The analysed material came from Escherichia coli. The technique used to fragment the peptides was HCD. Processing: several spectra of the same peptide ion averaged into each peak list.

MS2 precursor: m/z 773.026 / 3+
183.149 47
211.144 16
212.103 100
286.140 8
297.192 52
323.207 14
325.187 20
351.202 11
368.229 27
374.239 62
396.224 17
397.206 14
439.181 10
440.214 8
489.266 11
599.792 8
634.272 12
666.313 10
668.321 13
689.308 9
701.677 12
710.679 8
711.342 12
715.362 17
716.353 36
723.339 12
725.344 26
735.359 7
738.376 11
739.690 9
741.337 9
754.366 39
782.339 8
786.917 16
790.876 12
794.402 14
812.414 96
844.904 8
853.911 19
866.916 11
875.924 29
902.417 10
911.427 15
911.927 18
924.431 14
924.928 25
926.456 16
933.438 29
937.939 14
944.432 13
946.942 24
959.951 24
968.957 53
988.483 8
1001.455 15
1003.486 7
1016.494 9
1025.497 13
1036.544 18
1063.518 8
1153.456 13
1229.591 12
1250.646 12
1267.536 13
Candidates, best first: {"GGPLADGIVITPSHNPPEDGGIK plus 2 × a potassium ion in place of a proton (+37.956 Da), site not determined": 0.90}
Protein: Phosphoglucomutase (pgm, P36938)
Residues: 134-156
Ions assigned:
374.239 → y4
489.266 → y5
715.362 → y7
812.414 → y8
926.456 → y9
1063.518 → y10
212.103 → b3
325.187 → b4
396.224 → b5
794.402 → y8-H2O
1229.591 → y12-H2O
741.337 → y14-H2O++
790.876 → y15-H2O++
875.924 → y17-H2O++
297.192 → a4
368.229 → a5
439.181 → PPED internal